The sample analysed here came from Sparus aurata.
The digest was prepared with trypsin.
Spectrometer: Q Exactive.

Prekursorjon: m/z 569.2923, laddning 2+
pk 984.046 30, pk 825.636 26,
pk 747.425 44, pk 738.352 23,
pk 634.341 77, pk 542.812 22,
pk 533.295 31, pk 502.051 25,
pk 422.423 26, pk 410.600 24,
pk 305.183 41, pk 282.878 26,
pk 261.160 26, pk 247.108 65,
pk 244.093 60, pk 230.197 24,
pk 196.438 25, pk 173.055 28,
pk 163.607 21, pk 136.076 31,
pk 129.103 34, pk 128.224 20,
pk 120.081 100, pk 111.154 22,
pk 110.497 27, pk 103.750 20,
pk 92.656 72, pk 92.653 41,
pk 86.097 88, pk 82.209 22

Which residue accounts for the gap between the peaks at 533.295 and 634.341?
A gap of 101.046 fits threonine (T), residue mass 101.048.

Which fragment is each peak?
305.183 y3 +TGK | 533.295 y5 +VE | 634.341 y6 +T | 747.425 y7 +I | 173.055 b2 +GD | 244.093 b3 +A | 129.103 y1-H2O | 261.160 int. FI | 86.097 imm(L/I) | 120.081 imm(F)

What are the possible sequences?
1. GDAFITVETGK (99%)

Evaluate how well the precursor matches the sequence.
-1.1 ppm, based on a calculated m/z of 569.2930.

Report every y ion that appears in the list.
y3, y5, y6 and y7.

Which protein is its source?
Proliferation-associated 2G4, b (pa2g4b, A0A671VN43), residues 52 to 62.

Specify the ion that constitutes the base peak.
m/z 120.081 = imm(F); the immonium ion of phenylalanine.